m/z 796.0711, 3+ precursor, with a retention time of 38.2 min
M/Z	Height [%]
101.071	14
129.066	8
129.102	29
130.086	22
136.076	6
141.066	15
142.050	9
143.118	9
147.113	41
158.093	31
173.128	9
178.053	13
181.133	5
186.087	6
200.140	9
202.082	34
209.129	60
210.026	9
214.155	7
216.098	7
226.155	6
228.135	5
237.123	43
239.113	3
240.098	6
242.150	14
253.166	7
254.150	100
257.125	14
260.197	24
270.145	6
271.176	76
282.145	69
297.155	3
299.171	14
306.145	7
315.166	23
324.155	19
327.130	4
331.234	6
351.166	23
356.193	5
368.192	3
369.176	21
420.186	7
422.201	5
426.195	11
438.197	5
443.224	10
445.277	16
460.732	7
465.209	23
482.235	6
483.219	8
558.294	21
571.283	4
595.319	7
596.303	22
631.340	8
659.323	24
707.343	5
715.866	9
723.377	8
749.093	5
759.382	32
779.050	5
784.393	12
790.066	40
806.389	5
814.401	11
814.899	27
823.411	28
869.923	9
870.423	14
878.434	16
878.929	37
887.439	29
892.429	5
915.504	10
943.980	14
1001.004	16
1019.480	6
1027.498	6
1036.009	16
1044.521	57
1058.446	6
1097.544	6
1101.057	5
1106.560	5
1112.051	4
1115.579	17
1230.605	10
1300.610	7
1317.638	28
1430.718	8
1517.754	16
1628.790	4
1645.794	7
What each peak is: 147.113 y1 +K, 260.197 y2 +L, 331.234 y3 +A, 445.277 y4 +N, 631.340 y6 +GE, 915.504 y8 +QR, 1115.579 y10 +AE, 558.294 y10^2+, 1230.605 y11 +D, 1317.638 y12 +S, 659.323 y12^2+, 1430.718 y13 +I, 715.866 y13^2+, 1517.754 y14 +S, 759.382 y14^2+, 823.411 y15^2+ +Q, 887.439 y16^2+ +Q, 943.980 y17^2+ +L, 1001.004 y18^2+ +N, 1044.521 y19^2+ +S, 1101.057 y20^2+ +I, 186.087 b1 +[Carbamidomethyl]-Q, 299.171 b2 +I, 878.434 b15^2+, 129.102 y1-H2O, 130.086 y1-NH3, 1300.610 y12-NH3, 1628.790 y15-NH3, 814.401 y15-H2O^2+, 814.899 y15-NH3^2+, 878.929 y16-NH3^2+, 1036.009 y19-NH3^2+, 282.145 b2-NH3, 368.192 b3-H2O, 369.176 b3-NH3, 482.235 b4-H2O, 483.219 b4-NH3, 595.319 b5-H2O, 596.303 b5-NH3, 723.377 b6-H2O, 869.923 b15-NH3^2+, 1019.480 b18-H2O^2+, 158.093 a1, 271.176 a2, 790.066 prec-H2O^3+, 200.140 internal-NL-CO, 202.082 internal-SN, 214.155 internal-LQ-CO, 216.098 internal-QS, 228.135 internal-NL, 242.150 internal-LQ, 257.125 internal-QQ, 297.155 internal-ISN-H2O, 315.166 internal-ISN, 356.193 internal-NLQ, 443.224 internal-SNLQ, 101.071 imm. Q, 870.423 b15-NH3^2+ 13C
Proposed peptide: [Carbamidomethyl]-QISNLQQSISDAEQRGENALK
Estimated confidence: 55%
Other possibilities: anything else (confidence 45%)
Measured neutral mass: 2385.191 Da

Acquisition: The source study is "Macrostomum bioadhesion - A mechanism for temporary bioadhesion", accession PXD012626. The material is from Macrostomum lignano. Sample conditions: strain: DV1; material: adhesive footprints. Digestion protease: trypsin. Spectra were acquired by HCD fragmentation; the instrument was Q Exactive.